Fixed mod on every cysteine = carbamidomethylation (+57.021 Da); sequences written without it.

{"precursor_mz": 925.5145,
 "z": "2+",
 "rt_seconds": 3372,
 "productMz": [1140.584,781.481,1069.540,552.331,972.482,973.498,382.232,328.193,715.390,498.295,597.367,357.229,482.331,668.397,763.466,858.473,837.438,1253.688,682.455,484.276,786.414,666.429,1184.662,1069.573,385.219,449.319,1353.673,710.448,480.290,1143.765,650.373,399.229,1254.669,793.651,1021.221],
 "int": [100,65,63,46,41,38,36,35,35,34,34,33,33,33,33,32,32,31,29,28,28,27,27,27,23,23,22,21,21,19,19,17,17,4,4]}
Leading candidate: LGLVDVLAPDAAGLMPAAR - probable, 90%
Monoisotopic mass: 1849.0132 Da
Matched intensity: 46%
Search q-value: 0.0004
Protein: Uncharacterized protein (CHLRE_16g695050v5, A0A2K3CS97)
Position in protein: 177-195
Measured neutral mass: 1849.014 Da
Order not shown by the fragments: L1-D5, D10-A11, G13-R19
Marked peaks: 715.390 -> y7 | 786.414 -> y8 | 972.482 -> y10 | 1069.540 -> y11 | 1140.584 -> y12 | 1253.688 -> y13 | 498.295 -> b5 | 597.367 -> b6 | 710.448 -> b7 | 781.481 -> b8 | 480.290 -> b5-H2O | 763.466 -> b8-H2O

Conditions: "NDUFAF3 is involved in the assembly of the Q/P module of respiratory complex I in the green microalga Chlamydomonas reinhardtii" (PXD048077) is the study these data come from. Biological source: Chlamydomonas reinhardtii. Peptides were produced with trypsin as the protease. The instrument used was Q Exactive.